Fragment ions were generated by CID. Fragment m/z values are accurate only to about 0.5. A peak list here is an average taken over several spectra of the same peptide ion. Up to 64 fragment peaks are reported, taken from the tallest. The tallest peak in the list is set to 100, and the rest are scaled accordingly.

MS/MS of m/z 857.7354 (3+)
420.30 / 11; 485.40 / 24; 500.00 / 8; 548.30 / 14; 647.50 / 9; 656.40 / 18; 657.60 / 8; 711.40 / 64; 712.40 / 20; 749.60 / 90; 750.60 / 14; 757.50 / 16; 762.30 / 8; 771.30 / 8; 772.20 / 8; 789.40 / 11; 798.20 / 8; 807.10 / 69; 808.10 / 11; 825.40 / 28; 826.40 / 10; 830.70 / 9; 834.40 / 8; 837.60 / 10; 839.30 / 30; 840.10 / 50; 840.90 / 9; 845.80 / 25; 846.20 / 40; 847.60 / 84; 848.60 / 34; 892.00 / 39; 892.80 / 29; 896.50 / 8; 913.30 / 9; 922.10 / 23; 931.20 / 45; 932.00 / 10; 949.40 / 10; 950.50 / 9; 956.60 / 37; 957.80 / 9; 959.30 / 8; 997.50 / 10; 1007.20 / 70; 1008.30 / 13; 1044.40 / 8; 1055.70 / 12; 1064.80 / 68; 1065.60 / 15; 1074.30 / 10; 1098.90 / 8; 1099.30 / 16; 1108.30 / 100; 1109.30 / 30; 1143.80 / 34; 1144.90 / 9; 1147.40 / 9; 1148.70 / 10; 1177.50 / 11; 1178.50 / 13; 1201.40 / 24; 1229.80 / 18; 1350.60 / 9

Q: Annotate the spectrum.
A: 485.40 -> y4, 711.40 -> y6, 825.40 -> y7, 896.50 -> y8, 997.50 -> y9, 656.40 -> y12^2, 749.60 -> y14^2, 807.10 -> y15^2, 892.00 -> y17^2, 956.60 -> y18^2, 1007.20 -> y19^2, 1064.80 -> y20^2, 1108.30 -> y21^2, 1143.80 -> y22^2, 1201.40 -> y23^2, 1229.80 -> y24^2, 789.40 -> b8, 959.30 -> b10, 1074.30 -> b11, 931.20 -> b19^2, 1044.40 -> b21^2, 771.30 -> b8-H2O, 922.10 -> b19-H2O^2, 712.40 -> y6 13C, 826.40 -> y7 13C

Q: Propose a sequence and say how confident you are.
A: LGDASDTEAVDGERGTTANPEPVNR [0.99]

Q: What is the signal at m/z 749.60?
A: Ion: y14^2. m/z: 749.60. Corresponds to the last 14 residues (GERGTTANPEPVNR), charge 2+.